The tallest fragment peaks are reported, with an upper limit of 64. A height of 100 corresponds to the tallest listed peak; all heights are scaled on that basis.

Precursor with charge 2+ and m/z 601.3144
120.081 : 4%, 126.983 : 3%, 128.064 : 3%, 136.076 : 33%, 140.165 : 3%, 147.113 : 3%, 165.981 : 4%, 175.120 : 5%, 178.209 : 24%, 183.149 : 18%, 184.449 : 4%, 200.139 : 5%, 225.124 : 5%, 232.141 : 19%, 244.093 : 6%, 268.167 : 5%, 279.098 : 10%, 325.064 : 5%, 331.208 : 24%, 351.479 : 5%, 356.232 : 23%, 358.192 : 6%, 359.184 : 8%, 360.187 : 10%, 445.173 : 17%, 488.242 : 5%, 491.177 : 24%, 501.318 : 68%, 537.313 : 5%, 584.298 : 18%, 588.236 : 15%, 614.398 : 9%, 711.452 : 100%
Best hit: (-17.03)-QTYDPLGLVGR - 99%
Modifications: cyclisation to pyroglutamate on the N-terminus
Precursor error: +0.3 ppm
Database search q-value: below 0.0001
Residues the ladder does not order: Q1-D4, G7-L8
What each peak is:
120.081 : 4% unknown, 126.983 : 3% unknown, 128.064 : 3% unknown, 136.076 : 33% imm Y, 140.165 : 3% unknown, 147.113 : 3% unknown, 165.981 : 4% unknown, 175.120 : 5% y1, 178.209 : 24% unknown, 183.149 : 18% unknown, 184.449 : 4% unknown, 200.139 : 5% unknown, 225.124 : 5% unknown, 232.141 : 19% y2, 244.093 : 6% unknown, 268.167 : 5% int. PLG, 279.098 : 10% int. YD, 325.064 : 5% unknown, 331.208 : 24% y3, 351.479 : 5% unknown, 356.232 : 23% y7^2, 358.192 : 6% unknown, 359.184 : 8% unknown, 360.187 : 10% unknown, 445.173 : 17% unknown, 488.242 : 5% unknown, 491.177 : 24% b4, 501.318 : 68% y5, 537.313 : 5% unknown, 584.298 : 18% unknown, 588.236 : 15% b5, 614.398 : 9% y6, 711.452 : 100% y7

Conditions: Organisms in this study: Spodoptera frugiperda and Trichoplusia ni. Experimental condition: strain: High Five; material: cells; extract: tryptic peptides, high pH reversed-phase prefractionated; method: MaxQuant Andromeda peak list, HCD FTMS. For digestion, trypsin was used. Fragment m/z values are singly charged equivalents where a charge could be assigned, and as recorded otherwise.